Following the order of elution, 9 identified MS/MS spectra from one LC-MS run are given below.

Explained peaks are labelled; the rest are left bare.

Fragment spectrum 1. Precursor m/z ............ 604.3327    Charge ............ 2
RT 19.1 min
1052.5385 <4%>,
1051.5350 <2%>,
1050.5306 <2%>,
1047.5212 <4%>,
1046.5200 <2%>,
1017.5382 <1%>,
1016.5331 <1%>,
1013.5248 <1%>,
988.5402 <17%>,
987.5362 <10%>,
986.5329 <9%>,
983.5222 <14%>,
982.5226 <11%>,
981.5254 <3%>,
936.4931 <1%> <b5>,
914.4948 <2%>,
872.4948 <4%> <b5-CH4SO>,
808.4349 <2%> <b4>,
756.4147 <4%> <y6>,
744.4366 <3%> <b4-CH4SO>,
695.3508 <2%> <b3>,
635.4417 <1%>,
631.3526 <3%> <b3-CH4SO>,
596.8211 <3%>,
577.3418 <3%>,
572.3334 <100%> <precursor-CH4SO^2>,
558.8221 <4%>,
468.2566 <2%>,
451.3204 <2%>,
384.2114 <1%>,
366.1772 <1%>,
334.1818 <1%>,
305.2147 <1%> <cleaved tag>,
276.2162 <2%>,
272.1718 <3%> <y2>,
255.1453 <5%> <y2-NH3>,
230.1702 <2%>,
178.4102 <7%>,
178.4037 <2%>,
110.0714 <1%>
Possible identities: {"[TMTpro]-M[Oxidation]GWIQPR": "90%"}
Monoisotopic mass: 1206.6504 Da | Precursor mass error: +0.4 ppm | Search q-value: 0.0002 | Order not fixed by the main ion series: G2-W3, P6-R7

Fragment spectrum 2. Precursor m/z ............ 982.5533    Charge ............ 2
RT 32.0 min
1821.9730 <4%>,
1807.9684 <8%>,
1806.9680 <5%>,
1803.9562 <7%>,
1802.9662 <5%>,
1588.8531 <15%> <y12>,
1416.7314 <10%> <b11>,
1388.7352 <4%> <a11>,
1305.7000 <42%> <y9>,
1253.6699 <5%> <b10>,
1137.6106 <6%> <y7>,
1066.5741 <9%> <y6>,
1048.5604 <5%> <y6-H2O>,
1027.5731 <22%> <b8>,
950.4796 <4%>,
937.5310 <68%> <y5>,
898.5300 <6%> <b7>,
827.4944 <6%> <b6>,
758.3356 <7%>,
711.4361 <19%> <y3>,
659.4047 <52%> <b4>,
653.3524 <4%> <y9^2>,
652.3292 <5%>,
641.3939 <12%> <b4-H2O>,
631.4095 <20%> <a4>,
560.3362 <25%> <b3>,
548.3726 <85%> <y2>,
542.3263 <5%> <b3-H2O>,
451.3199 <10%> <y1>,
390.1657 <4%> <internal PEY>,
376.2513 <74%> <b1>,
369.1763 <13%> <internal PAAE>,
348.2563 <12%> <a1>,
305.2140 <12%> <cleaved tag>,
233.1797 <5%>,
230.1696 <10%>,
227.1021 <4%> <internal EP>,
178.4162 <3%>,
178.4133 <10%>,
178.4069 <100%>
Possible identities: {"[TMTpro]-APSVPAAEPEYPK[TMTpro]": "99%"}
Monoisotopic mass: 1963.0912 Da | Precursor mass error: +0.4 ppm | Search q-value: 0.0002 | Order not fixed by the main ion series: P2-S3, P5-A6, P9-E10

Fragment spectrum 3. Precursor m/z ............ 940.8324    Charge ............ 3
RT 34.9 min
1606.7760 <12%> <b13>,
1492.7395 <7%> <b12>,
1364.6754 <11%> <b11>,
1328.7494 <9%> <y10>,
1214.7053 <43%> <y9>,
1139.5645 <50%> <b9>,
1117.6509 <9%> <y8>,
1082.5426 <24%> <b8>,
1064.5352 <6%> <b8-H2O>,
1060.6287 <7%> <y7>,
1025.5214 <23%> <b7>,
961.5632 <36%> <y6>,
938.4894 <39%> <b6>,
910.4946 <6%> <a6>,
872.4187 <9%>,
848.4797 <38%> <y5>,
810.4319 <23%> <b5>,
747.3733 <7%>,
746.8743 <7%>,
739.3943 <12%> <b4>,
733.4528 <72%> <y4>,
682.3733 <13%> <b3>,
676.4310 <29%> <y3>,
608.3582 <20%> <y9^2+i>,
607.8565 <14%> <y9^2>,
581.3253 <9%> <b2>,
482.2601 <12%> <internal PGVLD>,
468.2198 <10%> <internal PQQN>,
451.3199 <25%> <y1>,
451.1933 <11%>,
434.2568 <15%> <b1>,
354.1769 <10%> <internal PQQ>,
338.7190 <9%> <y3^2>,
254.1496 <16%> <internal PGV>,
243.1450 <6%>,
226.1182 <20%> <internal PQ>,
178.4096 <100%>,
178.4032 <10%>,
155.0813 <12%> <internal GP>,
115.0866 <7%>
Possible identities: {"[TMTpro]-EFTGAQSGGPQQNPGVLDGPQK[TMTpro]": "99%"}
Monoisotopic mass: 2819.4699 Da | Precursor mass error: +1.9 ppm | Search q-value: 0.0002 | Order not fixed by the main ion series: P10-Q11, P20-Q21

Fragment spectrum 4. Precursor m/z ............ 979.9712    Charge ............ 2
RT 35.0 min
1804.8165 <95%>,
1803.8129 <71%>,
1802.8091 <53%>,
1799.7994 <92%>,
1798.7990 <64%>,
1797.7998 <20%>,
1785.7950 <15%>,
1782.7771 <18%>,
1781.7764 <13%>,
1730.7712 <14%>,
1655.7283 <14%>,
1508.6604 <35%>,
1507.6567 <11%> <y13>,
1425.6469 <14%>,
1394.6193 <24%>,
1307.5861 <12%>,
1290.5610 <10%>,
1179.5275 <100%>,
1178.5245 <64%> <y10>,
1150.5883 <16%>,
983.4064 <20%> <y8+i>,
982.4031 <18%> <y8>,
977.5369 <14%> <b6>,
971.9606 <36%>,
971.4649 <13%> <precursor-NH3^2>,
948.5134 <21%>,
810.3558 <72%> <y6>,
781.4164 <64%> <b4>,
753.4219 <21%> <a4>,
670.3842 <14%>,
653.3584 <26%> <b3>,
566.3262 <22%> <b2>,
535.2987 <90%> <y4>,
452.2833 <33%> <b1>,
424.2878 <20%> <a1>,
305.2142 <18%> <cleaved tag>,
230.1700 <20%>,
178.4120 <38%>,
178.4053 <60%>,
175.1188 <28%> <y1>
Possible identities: {"[TMTpro]-FNSQPVGDC[Carbamidomethyl]DFNVR": "99%"}
Monoisotopic mass: 1957.9277 Da | Precursor mass error: +0.1 ppm | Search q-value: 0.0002 | Order not fixed by the main ion series: P5-V6, G7-D8, C9-D10, F11-V13

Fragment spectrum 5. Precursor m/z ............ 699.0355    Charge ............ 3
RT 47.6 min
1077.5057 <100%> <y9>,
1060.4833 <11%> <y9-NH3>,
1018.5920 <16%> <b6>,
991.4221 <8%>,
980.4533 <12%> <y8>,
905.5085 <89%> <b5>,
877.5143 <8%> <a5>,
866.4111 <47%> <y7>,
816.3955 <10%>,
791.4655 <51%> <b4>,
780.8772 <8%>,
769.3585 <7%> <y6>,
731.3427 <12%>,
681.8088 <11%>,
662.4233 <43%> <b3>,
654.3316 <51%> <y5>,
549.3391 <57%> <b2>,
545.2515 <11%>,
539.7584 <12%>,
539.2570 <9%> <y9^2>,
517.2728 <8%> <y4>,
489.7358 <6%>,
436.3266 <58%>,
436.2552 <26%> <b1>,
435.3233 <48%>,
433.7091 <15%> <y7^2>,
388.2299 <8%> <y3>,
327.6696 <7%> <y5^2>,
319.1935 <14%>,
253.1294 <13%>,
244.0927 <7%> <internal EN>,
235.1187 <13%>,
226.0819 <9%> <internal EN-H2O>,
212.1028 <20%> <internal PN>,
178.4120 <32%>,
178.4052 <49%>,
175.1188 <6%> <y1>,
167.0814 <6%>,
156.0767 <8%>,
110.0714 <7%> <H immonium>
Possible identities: {"[TMTpro]-MILENIPNPDHEVNR": "99%"}
Monoisotopic mass: 2094.0853 Da | Precursor mass error: -0.3 ppm | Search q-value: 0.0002 | Order not fixed by the main ion series: V13-N14

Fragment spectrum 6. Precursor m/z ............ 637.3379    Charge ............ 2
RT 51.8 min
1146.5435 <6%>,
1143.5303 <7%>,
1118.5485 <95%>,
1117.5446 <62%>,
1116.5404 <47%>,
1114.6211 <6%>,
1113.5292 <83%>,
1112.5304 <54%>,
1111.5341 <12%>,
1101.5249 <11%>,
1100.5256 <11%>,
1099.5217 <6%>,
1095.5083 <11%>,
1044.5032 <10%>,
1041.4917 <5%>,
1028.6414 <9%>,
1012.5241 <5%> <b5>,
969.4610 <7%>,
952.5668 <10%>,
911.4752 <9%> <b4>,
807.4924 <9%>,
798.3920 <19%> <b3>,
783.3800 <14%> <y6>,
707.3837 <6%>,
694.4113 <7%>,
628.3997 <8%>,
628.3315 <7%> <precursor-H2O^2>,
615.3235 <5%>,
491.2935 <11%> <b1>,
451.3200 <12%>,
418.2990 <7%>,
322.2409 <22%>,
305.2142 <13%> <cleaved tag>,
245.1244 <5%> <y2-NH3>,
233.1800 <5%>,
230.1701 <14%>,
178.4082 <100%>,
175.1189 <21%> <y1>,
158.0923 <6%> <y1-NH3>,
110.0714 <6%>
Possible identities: {"[TMTpro]-WFC[Carbamidomethyl]LTSR": "90%"}
Monoisotopic mass: 1272.6610 Da | Precursor mass error: +0.2 ppm | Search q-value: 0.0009 | Order not fixed by the main ion series: F2-C3

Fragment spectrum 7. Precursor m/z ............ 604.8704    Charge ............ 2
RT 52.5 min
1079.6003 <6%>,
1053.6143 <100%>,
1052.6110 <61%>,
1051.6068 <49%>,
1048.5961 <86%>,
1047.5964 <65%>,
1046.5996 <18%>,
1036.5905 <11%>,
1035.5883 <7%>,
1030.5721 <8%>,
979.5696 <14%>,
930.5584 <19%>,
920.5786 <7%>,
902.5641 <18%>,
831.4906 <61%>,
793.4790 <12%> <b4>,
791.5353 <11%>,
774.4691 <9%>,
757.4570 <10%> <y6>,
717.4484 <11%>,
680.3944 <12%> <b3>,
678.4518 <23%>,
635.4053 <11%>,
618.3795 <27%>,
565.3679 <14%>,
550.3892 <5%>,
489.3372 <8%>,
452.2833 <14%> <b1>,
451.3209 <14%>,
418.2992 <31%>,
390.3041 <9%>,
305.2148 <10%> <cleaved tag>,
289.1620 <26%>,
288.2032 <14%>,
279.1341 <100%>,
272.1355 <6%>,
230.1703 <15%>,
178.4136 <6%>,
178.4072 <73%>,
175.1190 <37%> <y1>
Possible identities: {"[TMTpro]-FVEILQR": "90%"}
Monoisotopic mass: 1207.7249 Da | Precursor mass error: +1.1 ppm | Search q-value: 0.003 | Order not fixed by the main ion series: V2-E3, L5-Q6

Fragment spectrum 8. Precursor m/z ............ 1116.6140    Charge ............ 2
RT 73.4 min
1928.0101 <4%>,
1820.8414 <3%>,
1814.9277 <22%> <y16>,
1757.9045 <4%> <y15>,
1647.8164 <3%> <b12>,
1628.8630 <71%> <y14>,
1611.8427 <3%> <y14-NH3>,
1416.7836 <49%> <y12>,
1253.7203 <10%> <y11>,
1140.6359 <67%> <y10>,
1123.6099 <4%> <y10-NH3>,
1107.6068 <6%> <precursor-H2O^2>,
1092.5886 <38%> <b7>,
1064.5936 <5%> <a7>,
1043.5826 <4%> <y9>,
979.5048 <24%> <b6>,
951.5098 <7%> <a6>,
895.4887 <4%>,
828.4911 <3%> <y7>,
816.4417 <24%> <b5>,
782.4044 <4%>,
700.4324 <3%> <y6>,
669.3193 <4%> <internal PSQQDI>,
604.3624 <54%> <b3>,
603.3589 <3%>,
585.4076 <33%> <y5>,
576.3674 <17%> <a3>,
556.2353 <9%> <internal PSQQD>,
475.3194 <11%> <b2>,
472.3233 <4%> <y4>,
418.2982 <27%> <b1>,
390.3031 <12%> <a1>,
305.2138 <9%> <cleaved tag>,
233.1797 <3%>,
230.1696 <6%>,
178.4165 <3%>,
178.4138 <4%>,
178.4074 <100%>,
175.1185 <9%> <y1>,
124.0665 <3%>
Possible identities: {"[TMTpro]-LGEPDYIPSQQDILLAR": "99%"}
Monoisotopic mass: 2231.2122 Da | Precursor mass error: +0.5 ppm | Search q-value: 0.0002 | Order not fixed by the main ion series: P4-D5, S9-Q10, L14-A16

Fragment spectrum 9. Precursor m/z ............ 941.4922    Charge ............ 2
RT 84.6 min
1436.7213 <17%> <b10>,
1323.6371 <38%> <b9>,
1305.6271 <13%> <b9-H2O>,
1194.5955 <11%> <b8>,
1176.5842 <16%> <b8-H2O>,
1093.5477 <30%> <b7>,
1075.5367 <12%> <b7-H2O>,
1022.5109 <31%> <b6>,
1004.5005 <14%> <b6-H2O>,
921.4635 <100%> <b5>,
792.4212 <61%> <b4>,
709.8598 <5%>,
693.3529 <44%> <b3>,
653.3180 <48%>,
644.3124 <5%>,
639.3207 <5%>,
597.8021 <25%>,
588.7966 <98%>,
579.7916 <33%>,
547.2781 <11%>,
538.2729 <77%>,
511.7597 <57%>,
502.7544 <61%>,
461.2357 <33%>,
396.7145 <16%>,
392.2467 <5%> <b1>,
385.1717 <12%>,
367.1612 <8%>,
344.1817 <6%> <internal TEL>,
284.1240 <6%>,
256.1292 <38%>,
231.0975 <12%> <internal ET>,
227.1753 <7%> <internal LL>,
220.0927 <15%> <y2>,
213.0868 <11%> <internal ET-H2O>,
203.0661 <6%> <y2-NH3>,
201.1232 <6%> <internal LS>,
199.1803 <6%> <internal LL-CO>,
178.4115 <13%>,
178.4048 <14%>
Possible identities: {"[TMTpro]-SWDVETATELLLSN": "99%"}
Monoisotopic mass: 1880.9692 Da | Precursor mass error: +0.3 ppm | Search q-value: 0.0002 | Order not fixed by the main ion series: W2-D3, S13-N14

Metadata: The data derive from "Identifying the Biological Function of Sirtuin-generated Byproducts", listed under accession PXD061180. Organism: Homo sapiens. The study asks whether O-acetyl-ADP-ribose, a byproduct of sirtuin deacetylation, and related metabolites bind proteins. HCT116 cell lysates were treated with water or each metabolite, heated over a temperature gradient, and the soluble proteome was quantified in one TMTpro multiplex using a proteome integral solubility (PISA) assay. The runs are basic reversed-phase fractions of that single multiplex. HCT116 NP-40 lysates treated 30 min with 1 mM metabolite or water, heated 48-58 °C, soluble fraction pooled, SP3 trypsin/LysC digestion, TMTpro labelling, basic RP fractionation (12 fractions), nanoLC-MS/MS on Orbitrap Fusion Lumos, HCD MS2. The sample: strain: HCT116; material: cell lysate; extract: soluble fraction after 48-58 °C heat gradient; multiplexed treatments: water control, O-acetyl-ADP-ribose, ADP-ribose, nicotinamide, NAD, AMP (1 mM each). Proteolysis: trypsin. Fragmentation was carried out by HCD, with Orbitrap Fusion Lumos as the instrument.